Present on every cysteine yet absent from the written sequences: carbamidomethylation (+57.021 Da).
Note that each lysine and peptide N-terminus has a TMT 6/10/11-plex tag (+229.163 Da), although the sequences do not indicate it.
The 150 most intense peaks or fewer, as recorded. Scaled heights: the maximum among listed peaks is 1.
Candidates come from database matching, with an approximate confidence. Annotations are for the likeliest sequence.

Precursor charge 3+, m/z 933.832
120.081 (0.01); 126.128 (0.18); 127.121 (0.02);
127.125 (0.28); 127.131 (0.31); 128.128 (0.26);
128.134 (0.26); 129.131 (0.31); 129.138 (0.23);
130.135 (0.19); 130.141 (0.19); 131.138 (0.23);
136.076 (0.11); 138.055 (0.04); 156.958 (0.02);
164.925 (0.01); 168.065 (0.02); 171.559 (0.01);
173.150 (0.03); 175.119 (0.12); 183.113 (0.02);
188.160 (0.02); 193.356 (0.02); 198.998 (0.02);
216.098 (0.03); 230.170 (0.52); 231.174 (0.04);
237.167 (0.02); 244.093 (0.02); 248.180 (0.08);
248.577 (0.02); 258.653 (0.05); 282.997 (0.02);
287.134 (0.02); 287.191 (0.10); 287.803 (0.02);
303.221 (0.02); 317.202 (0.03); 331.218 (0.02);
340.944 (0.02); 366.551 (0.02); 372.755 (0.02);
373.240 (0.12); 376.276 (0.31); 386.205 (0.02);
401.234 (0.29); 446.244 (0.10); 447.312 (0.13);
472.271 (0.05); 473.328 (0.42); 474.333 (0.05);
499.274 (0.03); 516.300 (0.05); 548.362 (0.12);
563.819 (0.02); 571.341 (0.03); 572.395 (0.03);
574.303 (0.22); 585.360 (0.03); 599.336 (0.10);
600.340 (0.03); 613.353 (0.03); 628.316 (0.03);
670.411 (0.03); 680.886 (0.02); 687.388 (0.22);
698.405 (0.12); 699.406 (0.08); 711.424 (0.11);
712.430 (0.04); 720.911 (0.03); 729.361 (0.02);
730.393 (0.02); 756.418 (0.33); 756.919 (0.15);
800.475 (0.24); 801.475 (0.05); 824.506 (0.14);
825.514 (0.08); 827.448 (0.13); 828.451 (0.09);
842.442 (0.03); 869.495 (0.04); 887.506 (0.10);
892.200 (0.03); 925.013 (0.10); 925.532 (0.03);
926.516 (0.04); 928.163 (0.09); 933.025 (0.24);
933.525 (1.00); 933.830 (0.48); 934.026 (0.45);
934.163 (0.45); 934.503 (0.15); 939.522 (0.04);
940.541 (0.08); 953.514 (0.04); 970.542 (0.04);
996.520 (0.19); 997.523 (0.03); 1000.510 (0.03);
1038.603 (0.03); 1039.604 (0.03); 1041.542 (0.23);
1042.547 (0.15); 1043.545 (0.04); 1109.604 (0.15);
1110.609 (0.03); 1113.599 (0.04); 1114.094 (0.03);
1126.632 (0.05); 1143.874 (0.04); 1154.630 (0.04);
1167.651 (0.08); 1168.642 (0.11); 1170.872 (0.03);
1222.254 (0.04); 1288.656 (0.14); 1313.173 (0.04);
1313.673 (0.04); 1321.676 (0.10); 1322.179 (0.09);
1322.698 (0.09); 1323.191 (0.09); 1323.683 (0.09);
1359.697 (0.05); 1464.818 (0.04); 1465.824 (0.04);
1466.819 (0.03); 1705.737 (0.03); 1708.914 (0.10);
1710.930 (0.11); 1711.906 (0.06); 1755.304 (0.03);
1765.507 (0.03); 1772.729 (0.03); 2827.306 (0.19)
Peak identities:
mz,ion
230.170,tag ion
933.830,prec^3
934.163,prec^3 M+1
756.418,y14^2
127.131,reporter
129.131,reporter
127.125,reporter
128.134,reporter
128.128,reporter
800.475,b5
129.138,reporter
131.138,reporter
687.388,b4
574.303,b3
130.135,reporter
130.141,reporter
996.520,y9-NH3
126.128,reporter
756.919,y14^2 M+1
1109.604,y10-NH3
934.503,prec^3 M+2
1288.656,b10
175.119,y1
887.506,b6
446.244,b2
928.163,prec-NH3^3
258.653,y4^2
1126.632,y10
801.475,b5 M+1
516.300,y4
1359.697,b11
231.174,tag ion M+1
970.542,b7-H2O
1113.599,y21^2
869.495,b6-H2O
842.442,y16^2
1000.510,y19^2
1114.094,y21^2 M+1
613.353,y11^2
997.523,y9-NH3 M+1
499.274,y4-NH3
1110.609,y10-NH3 M+1
628.316,y5-NH3
317.202,b1
563.819,y10^2
729.361,y6-NH3
244.093,internal-GDA
331.218,y2
287.134,internal-TQG
386.205,internal-ASQV
127.121,reporter
Ranked matches:
  SEQLLSTQGDASQVIGPLTEGQRR | very strong, 99%
Modified residues: only the fixed ones
Elemental formula: C114[13C]4H200N35[15N]O42
Bond coverage: 14 of 23
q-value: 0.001
From protein: Conserved oligomeric Golgi complex subunit 5 (COG5, Q9UP83)
Species: Homo sapiens
Stretches of unproven order: T7-Q8, G9-D10, S12-Q13, I15-E20, G21-Q22
Probable second peptide in the scan: GNPTVEVDLYTAK/2 at m/z 933.03, with y1 376.276, b2 401.234, y2 447.312, y3 548.362, b4 599.336, b5 698.405, y4 711.424, y5 824.506, b6 827.448, b7 926.516, y7 1038.603, b8 1041.542, b9 1154.630, y8 1167.651, y11 1464.818

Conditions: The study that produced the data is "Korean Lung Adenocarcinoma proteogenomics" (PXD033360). The biological material was derived from Homo sapiens. Experimental condition: material: lung tissue; clinical group: never-smoker lung adenocarcinoma without EGFR or ALK alteration; extract: tryptic peptides, high-pH reversed-phase fraction, global proteome; fraction: 12. Proteolytic enzyme: trypsin. Instrument used: Q Exactive. Fragmentation used: HCD.